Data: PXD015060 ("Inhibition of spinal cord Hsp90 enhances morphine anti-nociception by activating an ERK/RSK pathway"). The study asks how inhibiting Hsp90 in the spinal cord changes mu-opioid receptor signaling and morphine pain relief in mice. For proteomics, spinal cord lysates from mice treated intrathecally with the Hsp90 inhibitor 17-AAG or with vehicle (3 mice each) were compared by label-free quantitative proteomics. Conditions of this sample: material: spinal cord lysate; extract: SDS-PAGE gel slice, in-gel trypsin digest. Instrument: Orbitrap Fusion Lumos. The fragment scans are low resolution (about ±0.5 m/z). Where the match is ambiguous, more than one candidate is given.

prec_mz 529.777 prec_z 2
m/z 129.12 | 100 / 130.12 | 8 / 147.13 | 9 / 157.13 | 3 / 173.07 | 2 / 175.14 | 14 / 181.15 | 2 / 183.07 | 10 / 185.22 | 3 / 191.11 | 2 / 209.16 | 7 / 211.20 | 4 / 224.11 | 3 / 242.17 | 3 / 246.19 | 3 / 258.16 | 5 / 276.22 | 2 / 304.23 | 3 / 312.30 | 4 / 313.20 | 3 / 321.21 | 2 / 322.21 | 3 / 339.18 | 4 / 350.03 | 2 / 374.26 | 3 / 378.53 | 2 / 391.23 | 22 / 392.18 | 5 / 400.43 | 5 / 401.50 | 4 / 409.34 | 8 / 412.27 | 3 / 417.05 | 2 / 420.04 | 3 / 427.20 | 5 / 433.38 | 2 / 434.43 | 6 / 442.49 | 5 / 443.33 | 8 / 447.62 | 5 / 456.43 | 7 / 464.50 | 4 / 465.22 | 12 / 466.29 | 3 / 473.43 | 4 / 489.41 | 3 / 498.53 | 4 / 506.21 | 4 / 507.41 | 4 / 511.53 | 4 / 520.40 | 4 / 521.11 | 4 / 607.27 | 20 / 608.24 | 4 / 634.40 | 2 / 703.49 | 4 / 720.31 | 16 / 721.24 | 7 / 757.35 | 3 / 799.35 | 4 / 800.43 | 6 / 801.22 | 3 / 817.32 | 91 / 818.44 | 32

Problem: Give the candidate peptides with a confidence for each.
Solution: (ac)-AKPLTDSER
Confidence: 90%
Alternative assignments: AK(ac)PLTDSER (5%)

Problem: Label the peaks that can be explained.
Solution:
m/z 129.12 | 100 ? / 130.12 | 8 ? / 147.13 | 9 ? / 157.13 | 3 y1-H2O / 173.07 | 2 ? / 175.14 | 14 y1 / 181.15 | 2 ? / 183.07 | 10 ? / 185.22 | 3 ? / 191.11 | 2 ? / 209.16 | 7 ? / 211.20 | 4 ? / 224.11 | 3 b2-H2O / 242.17 | 3 b2 / 246.19 | 3 ? / 258.16 | 5 ? / 276.22 | 2 ? / 304.23 | 3 ? / 312.30 | 4 ? / 313.20 | 3 ? / 321.21 | 2 b3-H2O / 322.21 | 3 b3-NH3 / 339.18 | 4 b3 / 350.03 | 2 ? / 374.26 | 3 ? / 378.53 | 2 ? / 391.23 | 22 y3 / 392.18 | 5 y3 iso1 / 400.43 | 5 ? / 401.50 | 4 ? / 409.34 | 8 y7++ / 412.27 | 3 ? / 417.05 | 2 ? / 420.04 | 3 ? / 427.20 | 5 ? / 433.38 | 2 ? / 434.43 | 6 ? / 442.49 | 5 ? / 443.33 | 8 ? / 447.62 | 5 ? / 456.43 | 7 ? / 464.50 | 4 ? / 465.22 | 12 ? / 466.29 | 3 ? / 473.43 | 4 ? / 489.41 | 3 ? / 498.53 | 4 ? / 506.21 | 4 y4 / 507.41 | 4 ? / 511.53 | 4 ? / 520.40 | 4 ? / 521.11 | 4 ? / 607.27 | 20 y5 / 608.24 | 4 y5 iso1 / 634.40 | 2 ? / 703.49 | 4 ? / 720.31 | 16 y6 / 721.24 | 7 y6 iso1 / 757.35 | 3 ? / 799.35 | 4 y7-H2O / 800.43 | 6 y7-NH3 / 801.22 | 3 ? / 817.32 | 91 y7 / 818.44 | 32 y7 iso1

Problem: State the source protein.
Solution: Glycogen phosphorylase, brain form (Pygb, Q8CI94), residues 2 to 10.